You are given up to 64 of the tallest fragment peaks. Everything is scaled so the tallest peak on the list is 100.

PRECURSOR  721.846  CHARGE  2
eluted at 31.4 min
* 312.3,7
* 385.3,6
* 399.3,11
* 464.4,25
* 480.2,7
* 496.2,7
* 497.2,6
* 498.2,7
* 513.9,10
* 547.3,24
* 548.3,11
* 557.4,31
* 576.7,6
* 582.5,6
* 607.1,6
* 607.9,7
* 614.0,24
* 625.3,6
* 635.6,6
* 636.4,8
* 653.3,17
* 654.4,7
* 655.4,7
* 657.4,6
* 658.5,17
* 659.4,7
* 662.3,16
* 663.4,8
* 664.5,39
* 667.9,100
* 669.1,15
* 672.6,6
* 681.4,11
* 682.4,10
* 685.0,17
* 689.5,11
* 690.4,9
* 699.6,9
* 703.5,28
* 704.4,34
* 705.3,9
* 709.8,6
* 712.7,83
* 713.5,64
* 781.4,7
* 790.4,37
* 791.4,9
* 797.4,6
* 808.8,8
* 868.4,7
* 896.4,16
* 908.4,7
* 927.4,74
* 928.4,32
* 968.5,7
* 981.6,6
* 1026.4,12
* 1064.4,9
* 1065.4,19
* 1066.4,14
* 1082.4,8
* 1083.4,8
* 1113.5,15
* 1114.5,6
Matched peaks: y5 at 547.3, y6 +D at 662.3, y7 +Q at 790.4, y8 +H at 927.4, y8++ at 464.4, y9 +V at 1026.4, y9++ at 513.9, y10 +S at 1113.5, y10++ at 557.4, y11++ +I at 614.0, y12++ +T at 664.5, b6 at 653.3, b7 +Q at 781.4, b8 +D at 896.4, b3-H2O at 312.3, b4-H2O at 399.3, b5-H2O at 498.2, a6 at 625.3, a8 at 868.4, precursor-H2O++ at 712.7, y5 iso1 at 548.3, b6 iso1 at 654.4, y6 iso1 at 663.4, y7 iso1 at 791.4, y8 iso1 at 928.4, y10 iso1 at 1114.5
Proposed peptides:
#1 DTISVHQDAETAR 99%
Molecular formula: C58H95N19O24; Calculated mass: 1441.6797 Da; Cleavages seen: 8 of 12

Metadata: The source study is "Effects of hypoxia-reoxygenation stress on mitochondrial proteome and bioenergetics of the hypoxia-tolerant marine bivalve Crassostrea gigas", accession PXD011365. This one is from Magallana gigas. Sample conditions: material: gill mitochondria; extract: phosphoprotein-enriched mitochondrial proteins. The digesting enzyme was trypsin. The technique used to fragment the peptides was CID. Fragments were measured at unit resolution, so match them within 0.5 m/z.